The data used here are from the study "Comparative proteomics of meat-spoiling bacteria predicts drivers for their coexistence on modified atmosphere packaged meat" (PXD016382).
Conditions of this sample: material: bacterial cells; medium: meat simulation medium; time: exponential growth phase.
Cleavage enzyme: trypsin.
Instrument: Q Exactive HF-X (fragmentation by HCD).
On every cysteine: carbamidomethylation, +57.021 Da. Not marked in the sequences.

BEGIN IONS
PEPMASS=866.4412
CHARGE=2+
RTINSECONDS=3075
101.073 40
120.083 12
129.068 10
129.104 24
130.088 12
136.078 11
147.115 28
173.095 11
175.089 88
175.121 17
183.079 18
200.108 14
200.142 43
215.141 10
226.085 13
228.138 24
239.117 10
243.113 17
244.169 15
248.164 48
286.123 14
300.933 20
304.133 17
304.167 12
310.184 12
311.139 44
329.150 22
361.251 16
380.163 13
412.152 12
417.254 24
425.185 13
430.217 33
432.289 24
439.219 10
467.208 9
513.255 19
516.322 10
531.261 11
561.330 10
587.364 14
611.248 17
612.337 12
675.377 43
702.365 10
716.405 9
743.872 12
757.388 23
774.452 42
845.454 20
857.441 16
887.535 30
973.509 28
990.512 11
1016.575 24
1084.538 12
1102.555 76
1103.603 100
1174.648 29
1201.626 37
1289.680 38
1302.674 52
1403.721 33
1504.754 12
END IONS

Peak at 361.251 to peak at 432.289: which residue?
Gap: 71.038 | Match: alanine (A) | Residue mass: 71.037

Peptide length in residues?
A total of 16 residues.

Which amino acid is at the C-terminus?
That is lysine (K).

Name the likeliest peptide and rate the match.
EAQNN(+0.98)ASEIVNEALTK, probability 0.99

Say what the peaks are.
147.115	y1 +K
248.164	y2 +T
361.251	y3 +L
432.289	y4 +A
561.330	y5 +E
675.377	y6 +N
774.452	y7 +V
887.535	y8 +I
1016.575	y9 +E
1103.603	y10 +S
1174.648	y11 +A
1289.680	y12 +N(+0.98)
1403.721	y13 +N
702.365	y13++
329.150	b3 +EAQ
129.104	y1-H2O
130.088	y1-NH3
757.388	y14-H2O++
183.079	b2-H2O
311.139	b3-H2O
425.185	b4-H2O
611.248	b6-H2O
173.095	a2
101.073	Q immonium